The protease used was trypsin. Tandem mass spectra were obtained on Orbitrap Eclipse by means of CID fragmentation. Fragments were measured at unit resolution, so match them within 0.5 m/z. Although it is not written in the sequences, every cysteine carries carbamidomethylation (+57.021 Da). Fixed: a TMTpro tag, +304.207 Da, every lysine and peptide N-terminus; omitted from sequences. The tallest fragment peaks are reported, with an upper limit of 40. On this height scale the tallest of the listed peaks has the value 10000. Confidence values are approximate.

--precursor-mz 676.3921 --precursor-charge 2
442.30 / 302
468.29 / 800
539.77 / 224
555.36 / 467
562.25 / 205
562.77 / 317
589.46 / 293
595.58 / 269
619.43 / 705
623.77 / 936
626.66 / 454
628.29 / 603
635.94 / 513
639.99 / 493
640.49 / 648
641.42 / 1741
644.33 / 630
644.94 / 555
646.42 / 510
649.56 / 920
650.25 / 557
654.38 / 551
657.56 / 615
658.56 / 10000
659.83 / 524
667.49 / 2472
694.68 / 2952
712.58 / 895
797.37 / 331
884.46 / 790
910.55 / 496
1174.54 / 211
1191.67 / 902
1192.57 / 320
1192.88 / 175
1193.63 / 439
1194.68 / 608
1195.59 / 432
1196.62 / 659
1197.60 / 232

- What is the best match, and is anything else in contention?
  HLVTEHGVR [high]

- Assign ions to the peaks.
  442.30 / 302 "b(1)"
468.29 / 800 "y(4)"
539.77 / 224 "n/a"
555.36 / 467 "b(2)"
562.25 / 205 "n/a"
562.77 / 317 "n/a"
589.46 / 293 "n/a"
595.58 / 269 "n/a"
619.43 / 705 "n/a"
623.77 / 936 "n/a"
626.66 / 454 "n/a"
628.29 / 603 "n/a"
635.94 / 513 "n/a"
639.99 / 493 "n/a"
640.49 / 648 "n/a"
641.42 / 1741 "n/a"
644.33 / 630 "n/a"
644.94 / 555 "n/a"
646.42 / 510 "n/a"
649.56 / 920 "n/a"
650.25 / 557 "n/a"
654.38 / 551 "b(3)"
657.56 / 615 "n/a"
658.56 / 10000 "n/a"
659.83 / 524 "n/a"
667.49 / 2472 "prec-H2O²⁺"
694.68 / 2952 "n/a"
712.58 / 895 "n/a"
797.37 / 331 "y(7)"
884.46 / 790 "b(5)"
910.55 / 496 "y(8)"
1174.54 / 211 "n/a"
1191.67 / 902 "n/a"
1192.57 / 320 "n/a"
1192.88 / 175 "n/a"
1193.63 / 439 "n/a"
1194.68 / 608 "n/a"
1195.59 / 432 "n/a"
1196.62 / 659 "n/a"
1197.60 / 232 "n/a"

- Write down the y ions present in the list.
  y4, y7 and y8.

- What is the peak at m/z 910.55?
  You are looking at y(8) at m/z 910.55, which corresponds to the last 8 residues (LVTEHGVR), charge 1+.

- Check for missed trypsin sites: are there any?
  Zero missed sites.